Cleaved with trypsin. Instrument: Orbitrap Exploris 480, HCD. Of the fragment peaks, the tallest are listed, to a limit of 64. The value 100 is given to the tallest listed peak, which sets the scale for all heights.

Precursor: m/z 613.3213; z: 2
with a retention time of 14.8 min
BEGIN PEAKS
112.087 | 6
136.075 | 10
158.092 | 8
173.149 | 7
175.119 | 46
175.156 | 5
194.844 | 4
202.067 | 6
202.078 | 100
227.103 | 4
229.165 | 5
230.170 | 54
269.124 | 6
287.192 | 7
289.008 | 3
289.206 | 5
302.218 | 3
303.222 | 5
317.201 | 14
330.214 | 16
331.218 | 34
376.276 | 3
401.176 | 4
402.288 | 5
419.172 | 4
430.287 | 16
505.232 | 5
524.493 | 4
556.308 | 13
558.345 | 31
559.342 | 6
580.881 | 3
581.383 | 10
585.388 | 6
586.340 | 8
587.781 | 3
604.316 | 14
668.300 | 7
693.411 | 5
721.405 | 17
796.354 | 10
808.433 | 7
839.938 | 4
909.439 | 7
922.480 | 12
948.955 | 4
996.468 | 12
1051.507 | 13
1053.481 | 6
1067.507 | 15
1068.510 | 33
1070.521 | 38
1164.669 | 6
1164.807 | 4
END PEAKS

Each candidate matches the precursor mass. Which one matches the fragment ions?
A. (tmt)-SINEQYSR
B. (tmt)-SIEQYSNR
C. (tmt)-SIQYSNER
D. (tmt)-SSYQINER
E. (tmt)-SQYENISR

Choice C, (tmt)-SIQYSNER.

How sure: 99%
Peak identities:
intact tag	230.17
y1	175.12
b3	558.35
b4	721.41
b2	430.29
b1	317.20
parent-18^2+	604.32
b7	1051.51
b6	922.48
immonium Y	136.08
y6	796.35
y1-17	158.09
y5	668.30
y7	909.44
b5	808.43
immonium R-17	112.09
a4	693.41
a1	289.21
y4	505.23
a2	402.29
y3-17	401.18